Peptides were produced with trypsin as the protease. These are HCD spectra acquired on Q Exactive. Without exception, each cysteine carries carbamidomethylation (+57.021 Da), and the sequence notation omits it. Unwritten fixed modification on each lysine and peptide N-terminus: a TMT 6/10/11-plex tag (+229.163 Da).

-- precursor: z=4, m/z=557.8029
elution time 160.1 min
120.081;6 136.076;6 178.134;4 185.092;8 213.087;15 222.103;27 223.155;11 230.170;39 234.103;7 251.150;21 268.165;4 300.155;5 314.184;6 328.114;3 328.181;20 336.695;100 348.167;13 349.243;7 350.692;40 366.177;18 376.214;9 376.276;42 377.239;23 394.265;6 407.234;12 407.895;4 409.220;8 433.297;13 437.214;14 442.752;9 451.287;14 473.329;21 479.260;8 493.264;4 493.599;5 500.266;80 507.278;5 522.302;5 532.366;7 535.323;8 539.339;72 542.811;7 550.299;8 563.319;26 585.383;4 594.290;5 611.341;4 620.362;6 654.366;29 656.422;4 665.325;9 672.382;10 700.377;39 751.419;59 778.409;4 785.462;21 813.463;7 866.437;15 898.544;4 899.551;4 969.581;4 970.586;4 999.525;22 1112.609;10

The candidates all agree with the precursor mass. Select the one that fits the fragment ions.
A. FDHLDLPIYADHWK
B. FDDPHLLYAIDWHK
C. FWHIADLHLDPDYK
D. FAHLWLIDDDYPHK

Choice C (FWHIADLHLDPDYK).

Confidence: 0.99
Marked peaks:
mz,ion
376.276,y1
539.339,y2
654.366,y3
751.419,y4
376.214,y4(2+)
377.239,b1
563.319,b2
700.377,b3
350.692,b3(2+)
813.463,b4
407.234,b4(2+)
442.752,b5(2+)
999.525,b6
500.266,b6(2+)
1112.609,b7
493.264,b10(3+)
349.243,a1
535.323,a2
672.382,a3
785.462,a4
185.092,internal-DP-28
213.087,internal-DP
223.155,internal-HI-28
251.150,internal-HI
300.155,internal-IAD
328.114,internal-DPD
366.177,internal-DLH
437.214,internal-HIAD
479.260,internal-DLHL
120.081,immonium F
136.076,immonium Y
230.170,tag ion
493.599,b10(3+) 13C